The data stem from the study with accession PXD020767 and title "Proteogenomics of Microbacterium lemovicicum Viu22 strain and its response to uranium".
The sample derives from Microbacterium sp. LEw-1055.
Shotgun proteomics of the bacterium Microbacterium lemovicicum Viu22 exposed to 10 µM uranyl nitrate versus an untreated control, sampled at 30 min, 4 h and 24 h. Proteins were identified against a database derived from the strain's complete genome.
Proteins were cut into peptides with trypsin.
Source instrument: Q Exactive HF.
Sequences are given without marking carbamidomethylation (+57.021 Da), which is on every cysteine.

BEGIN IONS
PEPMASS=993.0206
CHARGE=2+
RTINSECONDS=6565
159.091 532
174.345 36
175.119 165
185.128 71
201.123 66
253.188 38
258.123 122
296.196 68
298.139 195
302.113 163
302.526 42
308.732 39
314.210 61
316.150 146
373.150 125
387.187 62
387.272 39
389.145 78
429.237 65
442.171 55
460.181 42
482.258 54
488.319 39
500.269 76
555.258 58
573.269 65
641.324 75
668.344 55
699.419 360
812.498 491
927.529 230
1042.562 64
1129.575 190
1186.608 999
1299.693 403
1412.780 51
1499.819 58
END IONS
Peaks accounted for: 1186.608 (y11), 159.091 (immonium W), 812.498 (y7), 1299.693 (y12), 699.419 (y6), 927.529 (y8), 298.139 (internal DSL-H2O), 1129.575 (y10), 175.119 (y1), 302.113 (internal WD), 316.150 (internal DSL), 373.150 (internal AWD), 258.123 (internal AW), 389.145 (internal WDS), 185.128 (b2), 296.196 (internal SLI-H2O), 201.123 (internal SL), 429.237 (internal DSLI), 573.269 (b5), 1042.562 (y9), 314.210 (internal SLI), 555.258 (b5-H2O), 1499.819 (y14), 668.344 (b6-H2O), 1412.780 (y13), 460.181 (internal AWDS), 488.319 (y4), 387.272 (y3)
Top candidate: IAWDSLIGSDDLPNTIVR
Probability: 0.99
Could also be: none close
Chemical formula: C88H141N23O29
Monoisotopic mass: 1984.0266 Da
Error: +0.0 ppm
Explained intensity: 91%
Backbone bonds with an ion: 13 of 17
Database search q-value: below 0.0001
Precursor neutral mass: 1984.027 Da
Order not fixed by the main ion series: I1-A2, W3-D4, P13-N14, I16-V17